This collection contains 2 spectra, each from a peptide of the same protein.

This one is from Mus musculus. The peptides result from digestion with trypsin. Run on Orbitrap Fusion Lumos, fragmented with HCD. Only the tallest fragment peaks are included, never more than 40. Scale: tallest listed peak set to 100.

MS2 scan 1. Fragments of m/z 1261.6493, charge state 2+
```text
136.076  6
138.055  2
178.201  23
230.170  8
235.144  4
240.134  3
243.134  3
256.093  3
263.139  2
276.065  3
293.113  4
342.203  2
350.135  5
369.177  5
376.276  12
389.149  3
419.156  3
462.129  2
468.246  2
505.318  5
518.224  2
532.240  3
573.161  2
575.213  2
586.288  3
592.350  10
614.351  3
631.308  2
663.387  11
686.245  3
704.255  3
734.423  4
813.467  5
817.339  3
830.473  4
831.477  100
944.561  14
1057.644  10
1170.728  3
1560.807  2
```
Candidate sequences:
1. VYEGSILEADC[Carbamidomethyl]DILIPAASEK[TMT6plex]	0.99
Labelled peaks: Y immonium 136.076, whole tag 230.170, a2 235.144, internal-PAA 240.134, internal-LE 243.134, b2 263.139, internal-DC[Carbamidomethyl] 276.065, internal-YE 293.113, internal-DIL 342.203, internal-YEG 350.135, y1 376.276, internal-C[Carbamidomethyl]DI 389.149, internal-ADC[Carbamidomethyl]D 462.129, y2 505.318, b5-H2O 518.224, y3 592.350, b6-H2O 631.308, y4 663.387, y5 734.423, y6-H2O 813.467, y6 831.477, y7 944.561, y8 1057.644, y9 1170.728, y12 1560.807

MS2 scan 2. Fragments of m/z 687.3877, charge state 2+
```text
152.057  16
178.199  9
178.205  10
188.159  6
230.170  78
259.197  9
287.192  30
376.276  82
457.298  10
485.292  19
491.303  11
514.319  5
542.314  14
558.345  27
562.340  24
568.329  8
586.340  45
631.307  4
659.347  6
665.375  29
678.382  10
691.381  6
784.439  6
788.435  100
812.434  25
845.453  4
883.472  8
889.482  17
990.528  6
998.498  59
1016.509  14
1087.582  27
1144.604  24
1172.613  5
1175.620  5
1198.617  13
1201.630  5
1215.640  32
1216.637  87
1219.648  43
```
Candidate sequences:
1. [TMT6plex]-GPTTPEADK[TMT6plex]	0.99
Labelled peaks: whole tag 230.170, a1 259.197, b1 287.192, y1 376.276, a3 457.298, b3 485.292, y2 491.303, a4 558.345, y3 562.340, b4-H2O 568.329, b4 586.340, p-H2O++ 678.382, y4 691.381, a6 784.439, y5 788.435, b6 812.434, b7 883.472, y6 889.482, y7 990.528, b8 998.498, y8 1087.582

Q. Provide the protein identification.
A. Glutamate dehydrogenase 1, mitochondrial (Glud1, P26443).

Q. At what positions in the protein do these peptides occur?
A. VYEGSILEADCDILIPAASEK (366-386), GPTTPEADK (407-415).

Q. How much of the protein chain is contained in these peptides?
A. Of the 558 residues in the protein, the peptides cover 30, or 5%.